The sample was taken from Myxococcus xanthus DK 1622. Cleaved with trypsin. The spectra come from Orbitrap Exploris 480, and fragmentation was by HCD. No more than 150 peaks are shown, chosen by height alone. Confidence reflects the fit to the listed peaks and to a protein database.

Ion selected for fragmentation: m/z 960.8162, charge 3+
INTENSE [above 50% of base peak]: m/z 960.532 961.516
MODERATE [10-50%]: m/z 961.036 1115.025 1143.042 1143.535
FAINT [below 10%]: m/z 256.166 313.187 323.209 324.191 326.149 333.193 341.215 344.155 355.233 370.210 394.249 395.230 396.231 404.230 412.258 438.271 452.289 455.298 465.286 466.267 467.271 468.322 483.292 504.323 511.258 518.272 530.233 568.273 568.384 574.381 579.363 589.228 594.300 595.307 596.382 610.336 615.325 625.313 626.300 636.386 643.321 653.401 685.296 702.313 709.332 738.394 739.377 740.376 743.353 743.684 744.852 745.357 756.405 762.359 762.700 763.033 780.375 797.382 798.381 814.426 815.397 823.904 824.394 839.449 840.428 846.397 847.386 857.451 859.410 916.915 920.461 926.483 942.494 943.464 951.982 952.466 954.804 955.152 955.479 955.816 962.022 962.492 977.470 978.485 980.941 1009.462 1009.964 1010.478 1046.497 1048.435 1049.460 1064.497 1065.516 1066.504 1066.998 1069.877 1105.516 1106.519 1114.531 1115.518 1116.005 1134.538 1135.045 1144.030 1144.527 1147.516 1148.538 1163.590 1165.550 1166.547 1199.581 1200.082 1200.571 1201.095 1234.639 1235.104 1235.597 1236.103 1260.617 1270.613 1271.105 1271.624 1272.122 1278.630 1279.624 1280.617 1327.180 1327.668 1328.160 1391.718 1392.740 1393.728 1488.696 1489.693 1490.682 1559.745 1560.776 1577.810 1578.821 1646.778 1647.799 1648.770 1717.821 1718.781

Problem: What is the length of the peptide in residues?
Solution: 28 residues in total.

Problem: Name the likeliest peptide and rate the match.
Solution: QVLAALGPLGQDASAPLMVSDHDGQYAR [near certain, 99%]

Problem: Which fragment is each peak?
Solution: 256.166 int(LAA) | 313.187 int(AALG) | 323.209 b3-H2O | 324.191 b3-NH3 | 341.215 b3 | 394.249 b4-H2O | 395.230 b4-NH3 | 396.231 b4-NH3 isotope | 412.258 b4 | 455.298 a5 | 465.286 b5-H2O | 466.267 b5-NH3 | 467.271 b5-NH3 isotope | 483.292 b5 | 568.384 a6 | 579.363 b6-NH3 | 594.300 y5 | 595.307 y5 isotope | 596.382 b6 | 636.386 b7-NH3 | 643.321 int(PLMVSD) | 653.401 b7 | 709.332 y6 | 744.852 y13 2+ | 745.357 y13 2+ isotope | 780.375 y14 2+ | 823.904 y15 2+ | 846.397 y7 | 859.410 y16 2+ | 916.915 y17 2+ | 954.804 precursor-H2O 3+ | 955.152 precursor-NH3 3+ | 955.479 precursor-NH3 3+ isotope | 955.816 precursor-NH3 3+ 2nd isotope | 980.941 y18 2+ | 1009.462 y19 2+ | 1009.964 y19 2+ isotope | 1048.435 y9 | 1105.516 y21-H2O 2+ | 1114.531 y21 2+ | 1115.025 y21 2+ isotope | 1115.518 y21 2+ 2nd isotope | 1134.538 y22-NH3 2+ | 1135.045 y22-NH3 2+ isotope | 1143.042 y22 2+ | 1143.535 y22 2+ isotope | 1144.030 y22 2+ 2nd isotope | 1144.527 y22 2+ 3rd isotope | 1147.516 y10 | 1163.590 b24-H2O 2+ | 1199.581 y23 2+ | 1200.082 y23 2+ isotope | 1235.104 y24 2+ | 1235.597 y24 2+ isotope | 1236.103 y24 2+ 2nd isotope | 1270.613 y25 2+ | 1271.105 y25 2+ isotope | 1327.180 y26 2+ | 1392.740 b15 | 1488.696 y13 | 1489.693 y13 isotope | 1559.745 y14 | 1646.778 y15 | 1717.821 y16